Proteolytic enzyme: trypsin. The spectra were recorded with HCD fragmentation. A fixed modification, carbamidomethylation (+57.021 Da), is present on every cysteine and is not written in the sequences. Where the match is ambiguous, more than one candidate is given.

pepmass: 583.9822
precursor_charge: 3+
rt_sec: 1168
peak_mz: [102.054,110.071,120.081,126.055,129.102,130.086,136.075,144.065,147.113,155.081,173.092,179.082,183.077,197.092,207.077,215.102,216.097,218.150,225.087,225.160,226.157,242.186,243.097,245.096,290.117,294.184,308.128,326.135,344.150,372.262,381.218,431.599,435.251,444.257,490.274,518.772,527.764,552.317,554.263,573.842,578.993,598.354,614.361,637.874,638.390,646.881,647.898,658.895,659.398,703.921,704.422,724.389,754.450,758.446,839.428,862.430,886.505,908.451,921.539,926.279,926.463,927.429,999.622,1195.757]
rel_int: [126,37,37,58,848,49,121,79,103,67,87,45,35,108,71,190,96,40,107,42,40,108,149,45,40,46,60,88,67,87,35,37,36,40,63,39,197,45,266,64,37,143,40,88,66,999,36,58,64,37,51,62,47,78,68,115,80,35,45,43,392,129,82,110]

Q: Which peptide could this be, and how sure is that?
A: [+42.0106]-EATNPPVIQEEKPKK (prob. 99%)

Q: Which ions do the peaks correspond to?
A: 147.113 (y1); 372.262 (y3); 758.446 (y6); 886.505 (y7); 598.354 (y10(2+)); 646.881 (y11(2+)); 243.097 (b2); 344.150 (b3); 129.102 (y1-18); 130.086 (y1-17); 637.874 (y11-18(2+)); 225.087 (b2-18); 326.135 (b3-18); 144.065 (a1); 215.102 (a2); 294.184 (int. PPV); 102.054 (immonium E)

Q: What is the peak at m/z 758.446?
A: The peak at m/z 758.446 comes from y6, that is, the last 6 residues (EEKPKK), charge 1+.

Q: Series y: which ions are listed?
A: y1, y3, y6, y7, y10 and y11.

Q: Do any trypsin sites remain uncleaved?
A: missed=1; after K14.

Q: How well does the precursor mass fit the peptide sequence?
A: Error in ppm: -3.5 (calculated m/z 583.9842).